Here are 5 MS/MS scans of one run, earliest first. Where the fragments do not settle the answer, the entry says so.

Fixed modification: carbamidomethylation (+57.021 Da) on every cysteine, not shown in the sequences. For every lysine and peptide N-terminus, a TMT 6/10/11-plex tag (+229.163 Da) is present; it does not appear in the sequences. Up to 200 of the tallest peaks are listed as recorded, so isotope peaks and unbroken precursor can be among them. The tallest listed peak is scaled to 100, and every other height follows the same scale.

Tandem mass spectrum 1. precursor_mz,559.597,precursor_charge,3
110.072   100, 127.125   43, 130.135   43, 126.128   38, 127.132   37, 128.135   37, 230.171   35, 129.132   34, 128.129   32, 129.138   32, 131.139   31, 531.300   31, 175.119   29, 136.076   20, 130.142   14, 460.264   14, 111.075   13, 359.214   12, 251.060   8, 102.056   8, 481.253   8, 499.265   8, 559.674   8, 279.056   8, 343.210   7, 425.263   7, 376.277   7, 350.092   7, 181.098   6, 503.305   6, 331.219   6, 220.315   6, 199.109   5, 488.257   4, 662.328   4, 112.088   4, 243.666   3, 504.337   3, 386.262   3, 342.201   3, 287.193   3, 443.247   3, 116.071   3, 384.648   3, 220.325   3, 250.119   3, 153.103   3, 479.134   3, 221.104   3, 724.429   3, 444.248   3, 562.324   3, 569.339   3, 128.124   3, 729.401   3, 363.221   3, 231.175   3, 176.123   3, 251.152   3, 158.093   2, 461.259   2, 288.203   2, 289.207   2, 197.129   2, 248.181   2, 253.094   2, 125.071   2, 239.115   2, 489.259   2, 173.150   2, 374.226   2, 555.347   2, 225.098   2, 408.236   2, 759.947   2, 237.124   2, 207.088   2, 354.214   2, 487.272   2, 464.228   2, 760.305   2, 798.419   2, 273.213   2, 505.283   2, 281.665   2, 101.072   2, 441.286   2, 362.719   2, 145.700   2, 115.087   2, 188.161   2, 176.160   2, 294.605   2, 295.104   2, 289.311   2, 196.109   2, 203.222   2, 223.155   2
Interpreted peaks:
175.12 y1
343.21 y3
760.31 y6
359.21 b1
460.26 b2
531.30 b3
729.40 b5
158.09 y1-NH3
499.27 y5-H3PO4
662.33 y6-H3PO4
798.42 b6-H2O
331.22 a1
503.31 a3
102.06 immonium E
112.09 immonium R-NH3
136.08 immonium Y
230.17 tag ion
126.13 reporter
127.13 reporter
127.13 reporter
128.12 reporter
128.13 reporter
128.14 reporter
129.13 reporter
129.14 reporter
130.14 reporter
130.14 reporter
131.14 reporter
176.12 y1 M+1
231.18 tag ion M+1
Putative peptide: ETAPTSTYSS(+79.97)PAR
Conf.: 0.85
Lower-ranked matches: ETAPTSTYS(+79.97)SPAR - 0.15
Same sequence; the site is what is uncertain.
Mods: phosphorylation on S10
Matched intensity: 63%
Bonds covered: 7 of 12
Protein match: Heat shock 70 kDa protein 12A (Hspa12a, Q8K0U4)

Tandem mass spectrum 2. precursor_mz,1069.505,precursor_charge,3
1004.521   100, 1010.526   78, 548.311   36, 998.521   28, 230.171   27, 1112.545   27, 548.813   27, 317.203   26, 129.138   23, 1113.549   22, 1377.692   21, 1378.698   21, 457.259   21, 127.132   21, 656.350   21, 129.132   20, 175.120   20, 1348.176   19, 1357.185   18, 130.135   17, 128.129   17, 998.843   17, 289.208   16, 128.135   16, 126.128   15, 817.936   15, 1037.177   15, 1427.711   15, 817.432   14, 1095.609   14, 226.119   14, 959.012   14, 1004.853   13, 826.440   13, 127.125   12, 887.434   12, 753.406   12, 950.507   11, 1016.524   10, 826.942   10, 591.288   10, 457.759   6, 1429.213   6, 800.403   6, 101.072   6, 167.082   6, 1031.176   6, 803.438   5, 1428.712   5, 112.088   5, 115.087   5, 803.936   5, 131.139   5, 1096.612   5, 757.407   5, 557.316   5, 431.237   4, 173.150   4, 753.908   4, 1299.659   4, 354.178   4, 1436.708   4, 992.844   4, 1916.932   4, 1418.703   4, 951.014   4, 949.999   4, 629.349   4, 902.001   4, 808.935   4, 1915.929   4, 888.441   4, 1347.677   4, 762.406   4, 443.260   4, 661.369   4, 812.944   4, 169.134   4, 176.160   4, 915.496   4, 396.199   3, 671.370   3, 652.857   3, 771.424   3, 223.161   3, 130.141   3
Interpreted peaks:
175.12 y1
431.24 y3
656.35 y5
800.40 y7
887.43 y8
1112.55 y10
317.20 b1
629.35 b4
757.41 b5
457.26 b6(2+)
1418.70 b10
591.29 y11-H3PO4(2+)
1377.69 y13-H3PO4
1915.93 y18-H3PO4
1095.61 b8-H3PO4
548.31 b8-H3PO4(2+)
753.41 b12-H3PO4(2+)
817.43 b13-H3PO4(2+)
915.50 b15-H3PO4(2+)
289.21 a1
354.18 internal QQP
101.07 immonium Q
112.09 immonium R-NH3
230.17 tag ion
126.13 reporter
127.13 reporter
127.13 reporter
128.13 reporter
128.14 reporter
129.13 reporter
129.14 reporter
130.14 reporter
130.14 reporter
131.14 reporter
457.76 b6(2+) M+1
548.81 b8-H3PO4(2+) M+1
753.91 b12-H3PO4(2+) M+1
817.94 b13-H3PO4(2+) M+1
888.44 y8 M+1
1096.61 b8-H3PO4 M+1
1113.55 y10 M+1
1378.70 y13-H3PO4 M+1
1916.93 y18-H3PO4 M+1
Putative peptide: SPSQQRLS(+79.97)PQGQQPVS(+79.97)PQSGSPQQQR
Conf.: 0.99
Lower-ranked matches: none
Mods: phosphorylation on S8 and phosphorylation on S16
Matched intensity: 54%
Bonds covered: 11 of 25
Protein match: Synapsin-3 (Syn3, Q8JZP2)

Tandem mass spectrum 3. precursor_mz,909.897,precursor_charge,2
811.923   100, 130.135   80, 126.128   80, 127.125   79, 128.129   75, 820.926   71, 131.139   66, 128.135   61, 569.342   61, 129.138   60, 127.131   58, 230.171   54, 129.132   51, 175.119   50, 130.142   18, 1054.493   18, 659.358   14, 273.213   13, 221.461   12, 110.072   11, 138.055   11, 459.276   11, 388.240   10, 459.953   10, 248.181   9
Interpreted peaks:
175.12 y1
569.34 y5
388.24 b2
459.28 b3
659.36 b5
273.21 a1
230.17 tag ion
126.13 reporter
127.13 reporter
127.13 reporter
128.13 reporter
128.14 reporter
129.13 reporter
129.14 reporter
130.14 reporter
130.14 reporter
131.14 reporter
Putative peptide: ASAAEGS(+79.97)EAS(+79.97)PPSLR
Conf.: 0.90
Lower-ranked matches: none
Mods: phosphorylation on S7 and phosphorylation on S10
Matched intensity: 78%
Bonds covered: 5 of 14
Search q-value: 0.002
Protein match: Kelch repeat and BTB domain-containing protein 11 (Kbtbd11, Q8BNW9)

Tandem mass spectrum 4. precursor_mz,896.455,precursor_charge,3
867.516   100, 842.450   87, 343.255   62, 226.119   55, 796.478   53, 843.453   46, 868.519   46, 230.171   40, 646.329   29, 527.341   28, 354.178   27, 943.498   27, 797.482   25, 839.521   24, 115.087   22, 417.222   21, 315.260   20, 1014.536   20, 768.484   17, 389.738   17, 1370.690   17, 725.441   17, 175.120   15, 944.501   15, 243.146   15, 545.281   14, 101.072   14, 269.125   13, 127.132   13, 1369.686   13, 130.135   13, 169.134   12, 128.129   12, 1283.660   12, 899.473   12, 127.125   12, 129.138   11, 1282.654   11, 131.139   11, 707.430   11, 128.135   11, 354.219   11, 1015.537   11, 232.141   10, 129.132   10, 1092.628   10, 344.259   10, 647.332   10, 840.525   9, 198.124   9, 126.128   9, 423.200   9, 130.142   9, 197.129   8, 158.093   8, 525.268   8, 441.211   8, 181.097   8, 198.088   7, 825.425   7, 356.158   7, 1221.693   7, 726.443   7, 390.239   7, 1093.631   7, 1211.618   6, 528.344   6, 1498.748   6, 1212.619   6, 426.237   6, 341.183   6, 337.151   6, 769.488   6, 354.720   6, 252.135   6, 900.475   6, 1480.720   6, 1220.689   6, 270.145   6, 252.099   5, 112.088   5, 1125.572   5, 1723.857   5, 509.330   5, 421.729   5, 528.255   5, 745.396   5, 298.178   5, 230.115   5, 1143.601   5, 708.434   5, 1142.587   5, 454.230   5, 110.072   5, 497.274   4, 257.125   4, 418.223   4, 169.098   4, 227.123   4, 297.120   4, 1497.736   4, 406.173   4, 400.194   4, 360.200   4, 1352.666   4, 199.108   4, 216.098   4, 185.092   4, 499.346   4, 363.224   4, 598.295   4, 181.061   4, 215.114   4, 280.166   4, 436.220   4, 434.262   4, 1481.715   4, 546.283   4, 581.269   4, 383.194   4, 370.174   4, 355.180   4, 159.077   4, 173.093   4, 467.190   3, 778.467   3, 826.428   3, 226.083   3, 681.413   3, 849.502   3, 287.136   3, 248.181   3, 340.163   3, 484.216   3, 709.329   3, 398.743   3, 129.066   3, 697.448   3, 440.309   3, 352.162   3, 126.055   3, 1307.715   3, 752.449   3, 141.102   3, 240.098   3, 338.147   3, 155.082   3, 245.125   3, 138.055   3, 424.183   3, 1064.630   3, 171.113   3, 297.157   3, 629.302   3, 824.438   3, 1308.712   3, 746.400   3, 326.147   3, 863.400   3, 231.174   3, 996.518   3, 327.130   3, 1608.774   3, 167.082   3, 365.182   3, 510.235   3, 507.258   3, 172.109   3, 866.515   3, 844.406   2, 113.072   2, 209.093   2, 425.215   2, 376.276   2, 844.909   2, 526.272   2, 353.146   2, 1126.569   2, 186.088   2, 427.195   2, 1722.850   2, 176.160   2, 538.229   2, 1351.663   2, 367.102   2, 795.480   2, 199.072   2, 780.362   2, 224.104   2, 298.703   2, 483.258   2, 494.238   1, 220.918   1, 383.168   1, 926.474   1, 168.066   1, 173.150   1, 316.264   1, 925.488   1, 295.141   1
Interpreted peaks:
175.12 y1
232.14 y2
360.20 y3
417.22 y4
545.28 y5
646.33 y6
745.40 y7
842.45 y8
421.73 y8(2+)
943.50 y9
1014.54 y10
1142.59 y11
343.26 b1
440.31 b2
527.34 b3
725.44 b5
796.48 b6
867.52 b7
1092.63 b9
1220.69 b10
1307.72 b11
158.09 y1-NH3
215.11 y2-NH3
400.19 y4-NH3
528.26 y5-NH3
629.30 y6-NH3
824.44 y8-H2O
825.43 y8-NH3
925.49 y9-H2O
926.47 y9-NH3
996.52 y10-H2O
1125.57 y11-NH3
1211.62 y12-H3PO4
1282.65 y13-H3PO4
1369.69 y14-H3PO4
1497.74 y15-H3PO4
1722.85 y17-H3PO4
509.33 b3-H2O
707.43 b5-H2O
778.47 b6-H2O
849.50 b7-H2O
315.26 a1
499.35 a3
697.45 a5
768.48 a6
839.52 a7
1064.63 a9
141.10 internal AP-CO
155.08 internal TA-H2O
159.08 internal SA
167.08 internal PS-H2O
169.10 internal AP
169.13 internal PV-CO
171.11 internal PT-CO
173.09 internal TA
181.10 internal PT-H2O
185.09 internal PS
186.09 internal QG
197.13 internal PV
198.09 internal QS-H2O
198.12 internal PQ-CO
199.11 internal PT
216.10 internal QS
226.12 internal PQ
230.12 internal TQ
252.14 internal PTA-H2O
257.13 internal QQ
269.13 internal QSA-H2O
270.15 internal PTA
280.17 internal TPV-H2O
287.14 internal QSA
297.16 internal APQ
298.18 internal TPV
341.18 internal PTAA
354.18 internal PQQ
367.10 internal AS(+79.97)Q
383.19 internal PSPT
425.22 internal APQQ
426.24 internal PVTQ
441.21 internal PQQS
454.23 internal PSPTA
483.26 internal PVTQG
525.27 internal PSPTAA
101.07 immonium Q
112.09 immonium R-NH3
230.17 tag ion
126.13 reporter
127.13 reporter
127.13 reporter
128.13 reporter
128.14 reporter
129.13 reporter
129.14 reporter
130.14 reporter
130.14 reporter
131.14 reporter
227.12 internal PQ M+1
231.17 tag ion M+1
316.26 a1 M+1
344.26 b1 M+1
355.18 internal PQQ M+1
418.22 y4 M+1
526.27 internal PSPTAA M+1
528.34 b3 M+1
546.28 y5 M+1
647.33 y6 M+1
708.43 b5-H2O M+1
726.44 b5 M+1
746.40 y7 M+1
769.49 a6 M+1
797.48 b6 M+1
826.43 y8-NH3 M+1
840.53 a7 M+1
843.45 y8 M+1
868.52 b7 M+1
944.50 y9 M+1
1015.54 y10 M+1
1093.63 b9 M+1
1126.57 y11-NH3 M+1
1212.62 y12-H3PO4 M+1
1221.69 b10 M+1
1283.66 y13-H3PO4 M+1
1308.71 b11 M+1
1370.69 y14-H3PO4 M+1
1498.75 y15-H3PO4 M+1
Putative peptide: LPSPTAAPQQSAS(+79.97)QATPVTQGQGR
Conf.: 0.95
Lower-ranked matches: none
Mods: phosphorylation on S13
Matched intensity: 82%
Bonds covered: 20 of 23
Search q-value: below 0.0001
Protein match: Synapsin-1 (Syn1, O88935)

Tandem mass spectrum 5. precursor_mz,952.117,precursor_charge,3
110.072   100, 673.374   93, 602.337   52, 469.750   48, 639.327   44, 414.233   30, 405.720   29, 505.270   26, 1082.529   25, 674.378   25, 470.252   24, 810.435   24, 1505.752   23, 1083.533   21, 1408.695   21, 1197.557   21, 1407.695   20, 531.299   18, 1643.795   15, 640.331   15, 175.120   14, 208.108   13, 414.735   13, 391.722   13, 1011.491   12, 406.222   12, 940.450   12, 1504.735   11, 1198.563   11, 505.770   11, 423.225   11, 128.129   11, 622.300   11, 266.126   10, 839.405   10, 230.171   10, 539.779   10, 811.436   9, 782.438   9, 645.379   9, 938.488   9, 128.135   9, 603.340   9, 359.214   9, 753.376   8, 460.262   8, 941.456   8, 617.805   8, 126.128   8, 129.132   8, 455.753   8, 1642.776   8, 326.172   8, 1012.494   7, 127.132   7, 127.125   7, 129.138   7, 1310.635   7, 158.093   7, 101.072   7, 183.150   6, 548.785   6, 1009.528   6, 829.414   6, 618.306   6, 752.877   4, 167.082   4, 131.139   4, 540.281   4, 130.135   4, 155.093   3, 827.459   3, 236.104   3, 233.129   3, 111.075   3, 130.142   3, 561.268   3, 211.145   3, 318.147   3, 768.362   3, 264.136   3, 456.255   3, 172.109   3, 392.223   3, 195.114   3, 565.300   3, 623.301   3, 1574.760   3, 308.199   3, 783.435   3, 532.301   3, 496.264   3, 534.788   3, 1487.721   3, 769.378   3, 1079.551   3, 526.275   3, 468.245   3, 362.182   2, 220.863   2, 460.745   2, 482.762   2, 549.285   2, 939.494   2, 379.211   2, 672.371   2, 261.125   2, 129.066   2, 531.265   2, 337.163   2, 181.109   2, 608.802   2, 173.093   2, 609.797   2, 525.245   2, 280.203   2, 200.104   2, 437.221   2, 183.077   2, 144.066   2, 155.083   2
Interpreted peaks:
175.12 y1
379.21 y3
639.33 y5
839.41 y7
940.45 y8
1011.49 y9
1082.53 y10
1197.56 y11
1310.64 y12
1407.70 y13
1504.74 y14
752.88 y14(2+)
359.21 b1
460.26 b2
531.30 b3
602.34 b4
673.37 b5
810.44 b6
405.72 b6(2+)
938.49 b7
469.75 b7(2+)
1009.53 b8
505.27 b8(2+)
548.79 b9(2+)
158.09 y1-NH3
362.18 y3-NH3
525.25 y4-NH3
622.30 y5-NH3
1487.72 y14-NH3
460.75 b7-H2O(2+)
496.26 b8-H2O(2+)
539.78 b9-H2O(2+)
645.38 a5
782.44 a6
155.08 internal TA-H2O
172.11 internal QA-CO
173.09 internal TA
183.15 internal PI-CO
195.11 internal PP
200.10 internal QA
211.15 internal PI
233.13 internal PY-CO
261.13 internal PY
266.13 internal HQ
308.20 internal PPI
318.15 internal PYG
326.17 internal PID
337.16 internal AHQ
423.23 internal PPID
468.25 internal PIDAA
565.30 internal PPIDAA
101.07 immonium Q
110.07 immonium H
230.17 tag ion
126.13 reporter
127.13 reporter
127.13 reporter
128.13 reporter
128.14 reporter
129.13 reporter
129.14 reporter
130.14 reporter
130.14 reporter
131.14 reporter
111.08 immonium H M+1
406.22 b6(2+) M+1
470.25 b7(2+) M+1
505.77 b8(2+) M+1
532.30 b3 M+1
540.28 b9-H2O(2+) M+1
549.29 b9(2+) M+1
603.34 b4 M+1
623.30 y5-NH3 M+1
640.33 y5 M+1
674.38 b5 M+1
783.44 a6 M+1
811.44 b6 M+1
939.49 b7 M+1
941.46 y8 M+1
1012.49 y9 M+1
1083.53 y10 M+1
1198.56 y11 M+1
1408.70 y13 M+1
Putative peptide: ETAAAHQASSS(+79.97)PPIDAATAEPYGFR
Conf.: 0.55
Lower-ranked matches: ETAAAHQASS(+79.97)SPPIDAATAEPYGFR - 0.25; ETAAAHQAS(+79.97)SSPPIDAATAEPYGFR - 0.20
Same sequence; the site is what is uncertain.
Protein match: Microtubule-associated protein 1B (Map1b, P14873)

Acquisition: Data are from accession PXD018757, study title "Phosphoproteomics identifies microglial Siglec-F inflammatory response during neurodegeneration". In terms of species, the sample is from Mus musculus. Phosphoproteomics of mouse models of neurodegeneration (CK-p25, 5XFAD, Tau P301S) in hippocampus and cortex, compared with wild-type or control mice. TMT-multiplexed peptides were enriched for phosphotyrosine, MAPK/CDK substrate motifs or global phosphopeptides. Recorded for this sample: method: TMT labelled, phosphopeptide enrichment, LC-MS/MS. The digesting enzyme was trypsin. Spectra were acquired by HCD fragmentation.